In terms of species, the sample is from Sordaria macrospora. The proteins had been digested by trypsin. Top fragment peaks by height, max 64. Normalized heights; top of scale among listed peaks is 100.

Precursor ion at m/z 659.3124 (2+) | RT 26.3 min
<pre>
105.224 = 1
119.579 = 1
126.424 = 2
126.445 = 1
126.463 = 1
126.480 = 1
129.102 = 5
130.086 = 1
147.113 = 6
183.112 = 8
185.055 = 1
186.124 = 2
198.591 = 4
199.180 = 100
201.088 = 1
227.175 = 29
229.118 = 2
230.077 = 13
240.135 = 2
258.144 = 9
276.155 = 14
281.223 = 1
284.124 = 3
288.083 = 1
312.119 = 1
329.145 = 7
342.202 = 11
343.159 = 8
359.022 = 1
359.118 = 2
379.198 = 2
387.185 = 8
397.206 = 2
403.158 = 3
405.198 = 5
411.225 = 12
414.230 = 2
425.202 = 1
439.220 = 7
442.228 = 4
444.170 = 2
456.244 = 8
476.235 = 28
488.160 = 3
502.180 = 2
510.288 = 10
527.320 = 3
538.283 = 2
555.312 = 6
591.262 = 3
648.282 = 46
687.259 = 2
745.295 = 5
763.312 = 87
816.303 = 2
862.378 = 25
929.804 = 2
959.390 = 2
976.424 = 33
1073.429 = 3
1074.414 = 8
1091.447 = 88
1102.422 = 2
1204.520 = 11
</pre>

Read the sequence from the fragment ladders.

The precursor ion at m/z 659.3124 carries charge 2+, so its neutral mass is 1316.610 Da.

Here is the y series, read from the C-terminus and starting from water plus a proton (19.018):
y1 147.113: +128.095 = K
y2 276.155: +129.042 = E
y3 405.198: +129.043 = E
y4 476.235: +71.037 = A
y5 591.262: +115.027 = D
y6 648.282: +57.020 = G
y7 763.312: +115.030 = D
y8 862.378: +99.066 = V
y9 976.424: +114.046 = N
y10 1091.447: +115.023 = D
The gap from the last y ion to the whole peptide (MH+) is 226.17, which corresponds to perhaps L/I + L/I

b series, read from the N-terminus, beginning at a proton (1.007):
b2 227.175: +226.168 = perhaps L/I + L/I
b3 342.202: +115.027 = D
b4 456.244: +114.042 = N
b5 555.312: +99.068 = V

Combined: [gap 226.168]DNVDGDAEEK. These steps give only the mass of each gap.

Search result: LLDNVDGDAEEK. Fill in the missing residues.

Gap 226.168 -> LL (226.168)
Peptide mass: 1316.610 Da (calculated).

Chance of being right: 99%
Explained peaks: y1+ at 147.113; y2+ at 276.155; y3+ at 405.198; y4+ at 476.235; y5+ at 591.262; y6+ at 648.282; y7+ at 763.312; y8+ at 862.378; y9+ at 976.424; y10+ at 1091.447; b2+ at 227.175; b3+ at 342.202; b4+ at 456.244; b5+ at 555.312; y1-H2O+ at 129.102; y1-NH3+ at 130.086; y2-H2O+ at 258.144; y3-H2O+ at 387.185; y7-H2O+ at 745.295; y9-NH3+ at 959.390; y10-H2O+ at 1073.429; y10-NH3+ at 1074.414; b4-NH3+ at 439.220; b5-NH3+ at 538.283; a2+ at 199.180; a5+ at 527.320; AE internal at 201.088; LD internal at 229.118; DN internal at 230.077; DGD internal at 288.083; DNV internal at 329.145; LDN internal at 343.159; DGDA internal at 359.118; LDNV internal at 442.228; DNVD internal at 444.170